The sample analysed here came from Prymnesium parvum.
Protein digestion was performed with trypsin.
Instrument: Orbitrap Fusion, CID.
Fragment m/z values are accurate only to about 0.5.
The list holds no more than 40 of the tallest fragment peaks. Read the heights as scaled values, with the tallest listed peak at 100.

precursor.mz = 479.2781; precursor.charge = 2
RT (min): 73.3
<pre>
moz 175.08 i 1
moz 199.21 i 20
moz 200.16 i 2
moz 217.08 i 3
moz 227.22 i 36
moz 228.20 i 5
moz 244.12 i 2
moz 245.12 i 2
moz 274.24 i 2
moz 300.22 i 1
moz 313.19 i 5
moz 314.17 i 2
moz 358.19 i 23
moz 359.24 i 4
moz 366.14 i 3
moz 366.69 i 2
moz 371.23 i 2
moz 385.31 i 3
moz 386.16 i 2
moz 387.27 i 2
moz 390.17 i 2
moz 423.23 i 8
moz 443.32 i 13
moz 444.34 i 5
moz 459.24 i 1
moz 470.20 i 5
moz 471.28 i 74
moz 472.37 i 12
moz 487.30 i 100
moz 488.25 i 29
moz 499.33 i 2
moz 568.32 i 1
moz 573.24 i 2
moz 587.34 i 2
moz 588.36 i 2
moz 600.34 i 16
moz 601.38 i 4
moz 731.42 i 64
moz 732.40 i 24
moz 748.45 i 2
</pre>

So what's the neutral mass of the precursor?
Computed: 956.542 Da. Method: (m/z − 1.00728) × 2.

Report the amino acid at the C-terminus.
It is arginine (R).

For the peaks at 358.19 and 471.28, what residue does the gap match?
gap=113.09; residue=leucine or isoleucine (L/I); residue mass=113.08

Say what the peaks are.
* 199.21 = a2
* 227.22 = b2
* 244.12 = y5^2
* 358.19 = b3
* 359.24 = b3 13C
* 366.14 = y7^2
* 443.32 = a4
* 471.28 = b4
* 472.37 = b4 13C
* 487.30 = y5
* 488.25 = y5 13C
* 568.32 = b5
* 600.34 = y6
* 601.38 = y6 13C
* 731.42 = y7
* 732.40 = y7 13C

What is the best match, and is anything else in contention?
* LLMIPGSAR - 0.99

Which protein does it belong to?
AAA domain-containing protein (AB1Y20_020639, A0AB34JVR8), residues 195 to 203.

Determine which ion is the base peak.
The peak at m/z 487.30 is y5: the last 5 residues (PGSAR), charge 1+.

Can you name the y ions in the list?
y5, y6 and y7.